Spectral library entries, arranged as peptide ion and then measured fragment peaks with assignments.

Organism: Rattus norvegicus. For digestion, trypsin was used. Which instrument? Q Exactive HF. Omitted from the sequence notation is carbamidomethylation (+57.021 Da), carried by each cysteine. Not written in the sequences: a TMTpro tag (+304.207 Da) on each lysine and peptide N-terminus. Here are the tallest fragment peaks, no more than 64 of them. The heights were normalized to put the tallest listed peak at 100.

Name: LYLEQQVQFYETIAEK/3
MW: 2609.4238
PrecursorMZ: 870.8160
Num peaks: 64
110.071 10
120.081 30 Imm-F
136.076 31 Imm-Y
175.119 7
213.087 9
227.139 9
228.134 13 int QV
230.170 16
240.098 16 int EQ-H2O
255.134 21
257.124 15 int QQ
258.108 10 int EQ
283.144 12 int FY-CO
293.114 7 int YE
305.215 20 tag ion
311.139 7 int FY
323.225 12
348.257 11
354.203 21
376.151 11
388.288 13
406.263 8
425.240 9
451.320 80 y1
494.261 9
497.283 8
505.331 21
562.353 7 y2-H2O
564.404 10
580.361 88 y2
595.374 14
633.390 7 y3-H2O
651.400 97 y3
694.447 64 b3
710.401 7
747.432 17
764.485 25 y4
771.477 8
797.434 22
823.489 100 b4
830.405 7
835.590 20
865.532 25 y5
951.548 63 b5
967.537 7
968.575 18
1051.615 7 a6
1062.582 7 b6-NH3
1079.607 100 b6
1081.584 10
1118.677 9
1157.641 12 y7
1178.676 75 b7
1306.735 29 b8
1360.772 28
1453.803 42 b9
1473.857 23
1544.895 26
1673.937 54
1739.974 36
1787.022 23
1915.080 14
1986.115 8
1987.132 25
Conf.: almost certain, 99%

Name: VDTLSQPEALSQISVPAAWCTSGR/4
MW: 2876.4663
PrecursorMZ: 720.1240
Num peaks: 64
120.081 2
141.102 6 int PA-CO
159.092 3 Imm-W
169.097 7 int PA
175.119 2 y1
183.113 2
199.108 2 int PE-CO
216.098 7 int SQ
227.103 8 int PE
240.134 5 int PAA
298.140 15 int PEA
305.215 2 tag ion
311.171 2 int LSQ-H2O
323.225 2
329.182 2 int LSQ
381.178 2
383.229 3
398.203 2
404.283 4 b1
411.224 5 int PEAL
420.220 3 y4
451.320 3
480.245 2
498.255 2 int PEALS
519.310 10 b2
576.332 2
580.251 9 y5
602.347 7 b3-H2O
608.304 3
620.358 33 b3
626.315 6 int PEALSQ
705.447 3 a4
715.431 4 b4-H2O
733.442 24 b4
739.399 2
766.330 14 y6
802.463 14 b5-H2O
808.420 6
820.474 13 b5
826.431 2
837.367 16 y7
837.501 3
907.484 2
908.404 12 y8
920.537 3 a6
930.522 14 b6-H2O
948.533 33 b6
988.432 3 y9-NH3
1005.457 100 y9
1055.551 2
1104.526 5 y10
1156.601 2
1156.617 2 b8-H2O
1174.629 4 b8
1191.558 12 y11
1245.665 7 b9
1304.642 4 y12
1358.750 3 b10
1432.701 2 y13
1445.785 2 b11
1519.732 3 y14
1760.961 2
1804.036 2
2158.152 2
Conf.: almost certain, 99%

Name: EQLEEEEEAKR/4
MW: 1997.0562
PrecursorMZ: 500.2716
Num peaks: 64
110.071 10
175.119 11 y1
195.077 4
197.129 6
213.087 3
230.170 5
231.098 3 int EE-CO
241.082 9 int EE-H2O
243.134 3 int LE
259.092 6 int EE
266.071 3
305.215 22 tag ion
323.225 5
370.124 3
388.288 3
406.262 8 a1
433.251 3
434.257 66 b1
451.284 27
451.318 3
534.322 13 a2
545.289 5 b2-NH3
561.313 5
562.316 100 b2
607.420 3 y2
612.368 5
630.379 6
647.406 6 a3
658.373 6 b3-NH3
661.431 3 y3-NH3
662.339 47 y8++
675.400 22 b3
678.458 10 y3
775.404 3
781.425 3
787.417 3 b4-NH3
804.442 5 b4
807.501 13 y4
838.520 3
843.536 4
905.448 4
910.467 5
918.532 3 y5-H2O
936.543 18 y5
999.660 11
1016.478 4
1020.492 10
1034.493 14
1039.510 30
1047.575 7 y6-H2O
1065.586 29 y6
1132.527 5
1145.520 8
1150.538 20
1163.536 16
1167.550 36
1176.618 15 y7-H2O
1194.629 70 y7
1196.547 3
1276.618 4
1281.636 9
1287.650 10
1305.661 32 y8-H2O
1436.756 17 y9
Conf.: almost certain, 99%